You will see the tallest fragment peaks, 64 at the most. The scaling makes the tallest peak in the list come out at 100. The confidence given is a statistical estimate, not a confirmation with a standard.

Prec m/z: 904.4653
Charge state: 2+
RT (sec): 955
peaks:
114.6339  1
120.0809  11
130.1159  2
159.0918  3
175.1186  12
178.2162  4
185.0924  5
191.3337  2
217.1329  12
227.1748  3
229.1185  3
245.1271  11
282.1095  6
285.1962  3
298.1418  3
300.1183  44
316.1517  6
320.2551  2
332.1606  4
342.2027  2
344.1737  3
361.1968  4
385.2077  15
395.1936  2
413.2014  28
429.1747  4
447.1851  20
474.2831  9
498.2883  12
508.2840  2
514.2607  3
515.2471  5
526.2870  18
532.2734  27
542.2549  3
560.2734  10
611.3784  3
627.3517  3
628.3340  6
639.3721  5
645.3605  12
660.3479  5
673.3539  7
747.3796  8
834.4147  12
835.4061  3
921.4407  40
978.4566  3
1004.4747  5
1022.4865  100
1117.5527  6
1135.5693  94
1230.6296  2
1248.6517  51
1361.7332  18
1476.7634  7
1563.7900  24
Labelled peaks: {"y1 +R": 175.12, "y2 +W": 361.20, "y3 +L": 474.28, "y5 +GE": 660.35, "y6 +S": 747.38, "y7 +S": 834.41, "y8 +S": 921.44, "y9 +T": 1022.49, "y10 +L": 1135.57, "y11 +L": 1248.65, "y12 +L": 1361.73, "y13 +D": 1476.76, "y14 +S": 1563.79, "b2 +FP": 245.13, "b3 +S": 332.16, "b4 +D": 447.19, "b5 +L": 560.27, "b6 +L": 673.35, "y2-NH3": 344.17, "y9-H2O": 1004.47, "y10-H2O": 1117.55, "y11-H2O": 1230.63, "b4-H2O": 429.17, "b5-H2O": 542.25, "a2": 217.13, "a5": 532.27, "a6": 645.36, "int PS": 185.09, "int LL": 227.17, "int DL": 229.12, "int PSD-H2O": 282.11, "int PSD": 300.12, "int SDL": 316.15, "int DLL": 342.20, "int PSDL": 413.20, "int PSDLL": 526.29, "int PSDLLL": 639.37, "imm. F": 120.08, "imm. W": 159.09}
Potential peptides:
1) FPSDLLLTSSSGELWR, probability 99%
Precursor error: +0.5 ppm | Intensity explained: 90% | Bonds covered: 13 of 15 | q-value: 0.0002 | Precursor neutral mass: 1806.916 Da

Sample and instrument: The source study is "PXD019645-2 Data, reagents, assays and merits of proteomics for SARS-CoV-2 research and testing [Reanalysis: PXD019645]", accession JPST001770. Digestion: trypsin. Instrument: Orbitrap Fusion Lumos.